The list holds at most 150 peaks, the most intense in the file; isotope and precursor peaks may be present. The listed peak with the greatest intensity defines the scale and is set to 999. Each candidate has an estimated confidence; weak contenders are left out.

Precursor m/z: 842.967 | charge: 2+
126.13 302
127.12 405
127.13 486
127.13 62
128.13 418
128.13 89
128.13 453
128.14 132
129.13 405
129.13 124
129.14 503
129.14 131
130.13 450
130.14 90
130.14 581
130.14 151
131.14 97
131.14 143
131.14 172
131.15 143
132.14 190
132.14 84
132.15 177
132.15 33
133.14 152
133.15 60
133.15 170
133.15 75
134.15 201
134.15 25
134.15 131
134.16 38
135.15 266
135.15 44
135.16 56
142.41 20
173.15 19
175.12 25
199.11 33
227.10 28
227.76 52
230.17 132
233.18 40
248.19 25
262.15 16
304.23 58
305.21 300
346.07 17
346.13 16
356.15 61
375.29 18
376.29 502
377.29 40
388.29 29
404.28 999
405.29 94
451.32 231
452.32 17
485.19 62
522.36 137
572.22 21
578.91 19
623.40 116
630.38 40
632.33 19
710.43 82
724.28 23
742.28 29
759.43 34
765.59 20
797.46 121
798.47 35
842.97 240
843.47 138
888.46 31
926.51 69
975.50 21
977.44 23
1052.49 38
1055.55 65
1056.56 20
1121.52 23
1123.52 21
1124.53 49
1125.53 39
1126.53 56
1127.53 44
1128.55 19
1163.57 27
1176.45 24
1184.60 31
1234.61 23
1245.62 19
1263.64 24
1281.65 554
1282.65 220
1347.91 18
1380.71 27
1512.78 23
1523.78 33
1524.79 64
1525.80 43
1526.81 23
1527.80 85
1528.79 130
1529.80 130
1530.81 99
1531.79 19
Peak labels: 451.32 y1 +K(+304.21), 522.36 y2 +A, 623.40 y3 +T, 710.43 y4 +S, 797.46 y5 +S, 926.51 y6 +E, 1055.55 y7 +E, 1184.60 y8 +E, 1281.65 y9 +P, 404.28 b1 +(+304.21)-V, 630.38 b3 +PE, 759.43 b4 +E, 888.46 b5 +E, 975.50 b6 +S, 1163.57 b8 +ST, 1234.61 b9 +A, 1263.64 y9-H2O, 632.33 y9-H2O^2+, 376.29 a1, 842.97 prec^2+, 199.11 int. PE-CO, 227.10 int. PE, 346.13 int. EES, 356.15 int. PEE, 485.19 int. PEEE, 572.22 int. PEEES, 305.21 intact tag, 126.13 reporter, 127.12 reporter, 127.13 reporter, 127.13 reporter, 128.13 reporter, 128.13 reporter, 128.13 reporter, 128.14 reporter, 129.13 reporter, 129.13 reporter, 129.14 reporter, 129.14 reporter, 130.13 reporter, 130.14 reporter, 130.14 reporter, 130.14 reporter, 131.14 reporter, 131.14 reporter, 131.14 reporter, 131.15 reporter, 132.14 reporter, 132.14 reporter, 132.15 reporter, 132.15 reporter, 133.14 reporter, 133.15 reporter, 133.15 reporter, 133.15 reporter, 134.15 reporter, 134.15 reporter, 134.15 reporter, 134.16 reporter, 135.15 reporter, 135.15 reporter, 135.16 reporter, 377.29 a1 M+1, 405.29 b1 M+1, 452.32 y1 M+1, 798.47 y5 M+1, 843.47 prec^2+ M+1, 1282.65 y9 M+1
Possible peptides:
1) (+304.21)-VPEEESSTAK(+304.21), 0.99
Matched intensity: 88% | Backbone bonds with an ion: 9 of 9 | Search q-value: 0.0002 | Protein match: Molybdenum cofactor biosynthesis protein 1 (MOCS1, Q9NZB8) | Position in protein: 281-290 | Protein's organism: Homo sapiens | Neutral mass: 1683.919 Da | Order not shown by the fragments: none

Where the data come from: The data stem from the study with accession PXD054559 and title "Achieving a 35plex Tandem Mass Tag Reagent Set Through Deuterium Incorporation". The analysed material came from Homo sapiens. Recorded for this sample: material: cells. The sample was digested using trypsin. For these spectra the fragmentation method was HCD.